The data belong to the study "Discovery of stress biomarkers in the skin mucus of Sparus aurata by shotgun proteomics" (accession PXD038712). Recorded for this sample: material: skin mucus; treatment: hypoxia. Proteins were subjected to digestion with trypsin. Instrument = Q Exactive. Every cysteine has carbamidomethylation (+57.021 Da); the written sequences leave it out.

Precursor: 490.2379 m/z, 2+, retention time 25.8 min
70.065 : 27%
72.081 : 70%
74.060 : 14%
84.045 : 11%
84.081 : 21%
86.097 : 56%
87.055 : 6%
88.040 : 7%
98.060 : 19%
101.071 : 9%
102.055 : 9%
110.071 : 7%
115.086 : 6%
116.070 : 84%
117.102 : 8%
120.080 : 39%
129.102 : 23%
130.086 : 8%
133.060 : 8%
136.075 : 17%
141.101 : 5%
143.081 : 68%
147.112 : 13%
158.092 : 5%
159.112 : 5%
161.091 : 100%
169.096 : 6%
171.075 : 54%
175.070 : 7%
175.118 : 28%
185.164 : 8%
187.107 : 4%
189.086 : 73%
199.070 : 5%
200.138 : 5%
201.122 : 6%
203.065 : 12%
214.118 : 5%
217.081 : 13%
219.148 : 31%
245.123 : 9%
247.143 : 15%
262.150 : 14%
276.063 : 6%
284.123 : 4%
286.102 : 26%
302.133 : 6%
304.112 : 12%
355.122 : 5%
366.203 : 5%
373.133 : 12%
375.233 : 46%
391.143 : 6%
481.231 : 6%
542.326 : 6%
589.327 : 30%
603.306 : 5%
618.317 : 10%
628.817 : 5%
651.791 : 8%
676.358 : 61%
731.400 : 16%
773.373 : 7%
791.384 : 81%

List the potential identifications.
STDSVDLSR [very high, 99%]

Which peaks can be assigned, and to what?
175.118 y1; 262.150 y2; 375.233 y3; 589.327 y5; 676.358 y6; 791.384 y7; 189.086 b2; 304.112 b3; 391.143 b4; 158.092 y1-NH3; 245.123 y2-NH3; 773.373 y7-H2O; 171.075 b2-H2O; 286.102 b3-H2O; 373.133 b4-H2O; 161.091 a2; 481.231 parent-H2O^2; 159.112 internal-SV-CO; 169.096 internal-SV-H2O; 175.070 internal-DS-CO; 187.107 internal-SV; 199.070 internal-TD-H2O; 201.122 internal-LS; 203.065 internal-DS; 217.081 internal-TD; 284.123 internal-DSV-H2O; 302.133 internal-DSV; 72.081 imm. V; 74.060 imm. T; 86.097 imm. L/I; 88.040 imm. D

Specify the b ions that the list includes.
b2, b3 and b4.

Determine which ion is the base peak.
The signal at m/z 161.091 is annotated a2: the first 2 residues (ST), charge 1+, minus CO.

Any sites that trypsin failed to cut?
No missed sites.

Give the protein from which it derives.
Keratin 99 (LOC115581206, A0A671TU92), residues 326 to 334.